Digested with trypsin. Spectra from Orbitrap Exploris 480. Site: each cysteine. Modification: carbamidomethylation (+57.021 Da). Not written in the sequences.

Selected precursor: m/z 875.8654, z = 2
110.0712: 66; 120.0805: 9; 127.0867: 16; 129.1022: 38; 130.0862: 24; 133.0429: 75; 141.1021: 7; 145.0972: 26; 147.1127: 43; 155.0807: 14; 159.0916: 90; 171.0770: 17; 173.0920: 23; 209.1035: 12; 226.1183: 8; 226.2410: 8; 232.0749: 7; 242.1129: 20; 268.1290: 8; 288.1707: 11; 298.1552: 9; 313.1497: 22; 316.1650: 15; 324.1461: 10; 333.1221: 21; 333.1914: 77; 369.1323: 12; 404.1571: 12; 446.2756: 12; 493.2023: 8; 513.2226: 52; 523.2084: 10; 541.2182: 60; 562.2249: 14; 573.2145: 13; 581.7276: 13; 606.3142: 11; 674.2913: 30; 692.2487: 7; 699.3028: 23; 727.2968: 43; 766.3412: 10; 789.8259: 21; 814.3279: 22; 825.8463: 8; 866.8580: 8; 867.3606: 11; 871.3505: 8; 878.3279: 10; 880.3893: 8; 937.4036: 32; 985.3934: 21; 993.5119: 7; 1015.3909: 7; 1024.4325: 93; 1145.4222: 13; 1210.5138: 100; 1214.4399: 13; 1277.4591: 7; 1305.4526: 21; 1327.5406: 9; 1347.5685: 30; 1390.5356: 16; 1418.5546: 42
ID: TACAHWSGNCCLWK (0.99)
Modifications: only the fixed ones
Elemental formula: C74H107N23O21S3
Calculated monoisotopic mass: 1749.7174 Da
Share of listed intensity explained: 80%
Observed mass: 1749.716 Da
Ion assignments: Imm-H at 110.0712, y1-18 at 129.1022, y1-17 at 130.0862, Imm-C(cam) at 133.0429, a2 at 145.0972, y1 at 147.1127, b2-18 at 155.0807, Imm-W at 159.0916, b2 at 173.0920, internal AH at 209.1035, internal AC at 232.0749, y2-17 at 316.1650, internal HW at 324.1461, b3 at 333.1221, y2 at 333.1914, internal CAH at 369.1323, b4 at 404.1571, y3 at 446.2756, b9^2 at 493.2023, a5 at 513.2226, b5-18 at 523.2084, b5 at 541.2182, b10^2 at 573.2145, y10^2 at 674.2913, a6 at 699.3028, b6 at 727.2968, y5 at 766.3412, y12^2 at 789.8259, b7 at 814.3279, p-18^2 at 866.8580, p-17^2 at 867.3606, b8 at 871.3505, y7 at 937.4036, b9 at 985.3934, y8 at 1024.4325, b10 at 1145.4222, y9 at 1210.5138, a11 at 1277.4591, b11 at 1305.4526, y10 at 1347.5685